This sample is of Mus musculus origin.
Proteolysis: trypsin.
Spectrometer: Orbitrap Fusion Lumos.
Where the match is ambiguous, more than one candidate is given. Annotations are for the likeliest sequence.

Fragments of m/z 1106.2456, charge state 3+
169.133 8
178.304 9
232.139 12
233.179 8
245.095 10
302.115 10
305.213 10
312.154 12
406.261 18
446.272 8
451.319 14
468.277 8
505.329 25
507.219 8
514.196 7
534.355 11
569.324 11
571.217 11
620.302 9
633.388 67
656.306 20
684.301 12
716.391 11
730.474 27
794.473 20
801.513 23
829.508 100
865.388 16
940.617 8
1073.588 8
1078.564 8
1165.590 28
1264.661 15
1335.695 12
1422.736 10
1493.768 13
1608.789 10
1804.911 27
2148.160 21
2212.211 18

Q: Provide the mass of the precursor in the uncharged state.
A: It is 3315.715 Da, since (m/z − 1.00728) × 3 gives that value.

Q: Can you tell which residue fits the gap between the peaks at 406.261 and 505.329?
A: Gap 99.068: valine (V), residue mass 99.068.

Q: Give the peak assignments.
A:
232.139,y2
245.095,internal PM(+15.99)
302.115,internal PM(+15.99)G
305.213,cleaved tag
312.154,internal PVD
406.261,b1
446.272,y4
505.329,b2
514.196,internal PM(+15.99)GPD
571.217,internal PM(+15.99)GPDG
633.388,b3
801.513,a5
829.508,b5
1073.588,b7
1078.564,y9
1165.590,y10
1264.661,y11
1335.695,y12
1422.736,y13
1493.768,y14
1608.789,y15
1804.911,y17

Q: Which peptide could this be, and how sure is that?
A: (+304.21)-TVQPVPM(+15.99)GPDGLPVDASAVSNNYIQTLGR (confidence 0.99)